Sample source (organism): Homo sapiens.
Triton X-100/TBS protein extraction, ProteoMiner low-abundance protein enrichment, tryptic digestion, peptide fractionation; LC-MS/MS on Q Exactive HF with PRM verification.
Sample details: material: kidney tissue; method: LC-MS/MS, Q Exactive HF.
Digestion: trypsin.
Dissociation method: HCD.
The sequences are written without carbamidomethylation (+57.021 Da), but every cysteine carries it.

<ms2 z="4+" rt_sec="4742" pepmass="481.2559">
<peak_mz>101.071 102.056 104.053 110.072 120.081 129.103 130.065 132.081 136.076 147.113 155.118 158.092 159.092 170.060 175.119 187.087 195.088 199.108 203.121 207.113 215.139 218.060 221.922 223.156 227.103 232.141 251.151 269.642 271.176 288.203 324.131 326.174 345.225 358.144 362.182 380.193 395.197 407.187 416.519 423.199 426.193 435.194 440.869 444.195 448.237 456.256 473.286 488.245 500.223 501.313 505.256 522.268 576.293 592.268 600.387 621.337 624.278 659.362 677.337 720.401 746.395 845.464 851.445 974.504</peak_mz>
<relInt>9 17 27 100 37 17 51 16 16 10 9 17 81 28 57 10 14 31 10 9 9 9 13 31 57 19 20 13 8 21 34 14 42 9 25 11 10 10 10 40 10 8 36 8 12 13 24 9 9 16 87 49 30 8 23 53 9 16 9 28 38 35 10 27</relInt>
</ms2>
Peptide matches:
#1 GHEVVVVMPEVSWQLGR [99%]
Modified residues: none; Precursor mass error: +3.4 ppm; Bond coverage: 15 of 16
Assignments: y1 +R 175.12 | y2 +G 232.14 | y3 +L 345.23 | y4 +Q 473.29 | y5 +W 659.36 | y6 +S 746.40 | y7 +V 845.46 | y8 +E 974.50 | b2 +GH 195.09 | b3 +E 324.13 | b4 +V 423.20 | b5 +V 522.27 | b6 +V 621.34 | b7 +V 720.40 | b8 +M 851.45 | y1-NH3 158.09 | y4-NH3 456.26 | internal-PE-CO 199.11 | internal-PE 227.10 | internal-PEV 326.17 | internal-MPE 358.14 | Imm-Q 101.07 | Imm-E 102.06 | Imm-M 104.05 | Imm-H 110.07 | Imm-W 159.09